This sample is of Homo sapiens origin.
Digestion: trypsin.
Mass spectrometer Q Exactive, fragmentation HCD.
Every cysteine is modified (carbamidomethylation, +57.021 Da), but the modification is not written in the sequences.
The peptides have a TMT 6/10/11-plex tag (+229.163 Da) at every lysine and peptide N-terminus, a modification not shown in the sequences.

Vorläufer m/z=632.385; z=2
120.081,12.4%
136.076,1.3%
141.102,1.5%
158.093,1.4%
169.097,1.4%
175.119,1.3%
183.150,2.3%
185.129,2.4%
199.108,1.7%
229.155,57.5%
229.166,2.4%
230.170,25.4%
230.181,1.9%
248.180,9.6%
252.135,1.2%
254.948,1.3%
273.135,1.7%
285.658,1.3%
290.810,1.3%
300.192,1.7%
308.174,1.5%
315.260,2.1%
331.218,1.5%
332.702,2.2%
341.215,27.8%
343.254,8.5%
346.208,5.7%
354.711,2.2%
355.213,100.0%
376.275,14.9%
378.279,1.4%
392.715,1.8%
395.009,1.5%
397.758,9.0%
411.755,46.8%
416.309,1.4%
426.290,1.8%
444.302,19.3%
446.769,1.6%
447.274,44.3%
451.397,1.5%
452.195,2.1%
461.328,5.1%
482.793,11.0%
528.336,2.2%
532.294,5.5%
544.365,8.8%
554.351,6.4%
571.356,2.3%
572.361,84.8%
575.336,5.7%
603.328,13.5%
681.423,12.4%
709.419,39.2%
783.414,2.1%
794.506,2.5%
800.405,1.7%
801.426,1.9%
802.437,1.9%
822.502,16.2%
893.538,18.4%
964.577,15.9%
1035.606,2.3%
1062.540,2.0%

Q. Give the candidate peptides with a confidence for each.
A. LTQHLAAAPL
Conf.: almost certain, 99%
Not ruled out: nothing close

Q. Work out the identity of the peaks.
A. [(229.155, "y2"), (300.192, "y3"), (343.254, "b1"), (444.302, "b2"), (572.361, "b3"), (709.419, "b4"), (822.502, "b5"), (411.755, "b5^2+"), (893.538, "b6"), (447.274, "b6^2+"), (964.577, "b7"), (482.793, "b7^2+"), (1035.606, "b8"), (426.290, "b2-H2O"), (554.351, "b3-H2O"), (315.260, "a1"), (416.309, "a2"), (544.365, "a3"), (681.423, "a4"), (794.506, "a5"), (141.102, "int(AP-CO)"), (169.097, "int(AP)"), (185.129, "int(LA)"), (230.170, "intact tag")]

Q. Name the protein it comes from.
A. Arylsulfatase D (ARSD, P51689), residues 79 to 88.

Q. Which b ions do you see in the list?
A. b1, b2, b3, b4, b5, b6, b7 and b8.

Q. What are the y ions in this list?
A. y2 and y3.

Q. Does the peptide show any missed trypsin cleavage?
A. None.